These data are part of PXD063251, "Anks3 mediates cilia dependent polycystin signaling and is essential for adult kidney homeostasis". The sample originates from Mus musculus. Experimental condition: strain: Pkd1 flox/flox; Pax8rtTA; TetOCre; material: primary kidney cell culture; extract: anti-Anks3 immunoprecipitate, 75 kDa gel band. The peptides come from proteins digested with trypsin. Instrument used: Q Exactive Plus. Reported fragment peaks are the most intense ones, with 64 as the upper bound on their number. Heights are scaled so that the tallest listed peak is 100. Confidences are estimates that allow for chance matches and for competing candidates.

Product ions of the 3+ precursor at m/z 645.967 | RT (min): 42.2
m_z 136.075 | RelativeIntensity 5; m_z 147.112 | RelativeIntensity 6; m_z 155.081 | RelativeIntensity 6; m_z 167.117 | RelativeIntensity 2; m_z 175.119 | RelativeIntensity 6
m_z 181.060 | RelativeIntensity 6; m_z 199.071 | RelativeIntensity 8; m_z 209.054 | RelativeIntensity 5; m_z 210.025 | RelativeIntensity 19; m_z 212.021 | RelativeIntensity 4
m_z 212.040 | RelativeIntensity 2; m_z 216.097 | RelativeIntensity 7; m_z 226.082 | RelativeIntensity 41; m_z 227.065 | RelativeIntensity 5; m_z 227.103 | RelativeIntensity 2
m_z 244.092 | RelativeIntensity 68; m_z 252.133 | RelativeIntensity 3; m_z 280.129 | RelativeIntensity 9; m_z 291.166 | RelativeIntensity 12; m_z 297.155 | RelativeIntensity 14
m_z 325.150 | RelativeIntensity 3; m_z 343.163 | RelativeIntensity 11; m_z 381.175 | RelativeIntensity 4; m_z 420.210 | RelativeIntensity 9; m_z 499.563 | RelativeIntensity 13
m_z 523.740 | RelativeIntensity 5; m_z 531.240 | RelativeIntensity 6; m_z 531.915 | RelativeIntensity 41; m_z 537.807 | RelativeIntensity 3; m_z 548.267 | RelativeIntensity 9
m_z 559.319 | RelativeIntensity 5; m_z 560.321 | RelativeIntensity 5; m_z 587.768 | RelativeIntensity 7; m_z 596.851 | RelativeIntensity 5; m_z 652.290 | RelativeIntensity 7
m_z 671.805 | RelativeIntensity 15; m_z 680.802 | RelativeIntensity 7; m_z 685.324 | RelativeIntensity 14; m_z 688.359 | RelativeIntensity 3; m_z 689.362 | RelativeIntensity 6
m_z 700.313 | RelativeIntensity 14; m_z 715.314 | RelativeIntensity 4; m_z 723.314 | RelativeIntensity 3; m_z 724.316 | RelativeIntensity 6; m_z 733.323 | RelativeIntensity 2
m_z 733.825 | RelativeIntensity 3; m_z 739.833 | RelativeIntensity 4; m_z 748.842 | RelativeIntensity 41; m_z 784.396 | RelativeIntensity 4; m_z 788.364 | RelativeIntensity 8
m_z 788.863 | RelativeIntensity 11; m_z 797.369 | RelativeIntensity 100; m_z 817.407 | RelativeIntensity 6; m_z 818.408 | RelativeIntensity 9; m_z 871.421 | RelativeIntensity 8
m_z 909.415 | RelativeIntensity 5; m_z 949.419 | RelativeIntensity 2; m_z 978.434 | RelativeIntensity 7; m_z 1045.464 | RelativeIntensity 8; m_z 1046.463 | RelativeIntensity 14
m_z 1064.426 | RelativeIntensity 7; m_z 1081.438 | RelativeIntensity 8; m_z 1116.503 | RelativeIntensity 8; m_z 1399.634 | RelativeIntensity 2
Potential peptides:
* ENVPPGPEAC(pam)SVHQEGSK (75%)
* something unlisted (25%)
Peak labels:
- 147.112: y1
- 291.166: y3
- 420.210: y4
- 548.267: y5
- 685.324: y6
- 784.396: y7
- 871.421: y8
- 1045.464: y9
- 1116.503: y10
- 671.805: y12²⁺
- 1399.634: y13
- 700.313: y13²⁺
- 748.842: y14²⁺
- 797.369: y15²⁺
- 531.915: y15³⁺
- 244.092: b2
- 343.163: b3
- 531.240: y5-NH3
- 739.833: y14-H2O²⁺
- 788.364: y15-H2O²⁺
- 788.863: y15-NH3²⁺
- 226.082: b2-H2O
- 227.065: b2-NH3
- 325.150: b3-H2O
- 216.097: a2
- 155.081: internal-PG
- 227.103: internal-PE
- 252.133: internal-PPG
- 381.175: internal-PGPE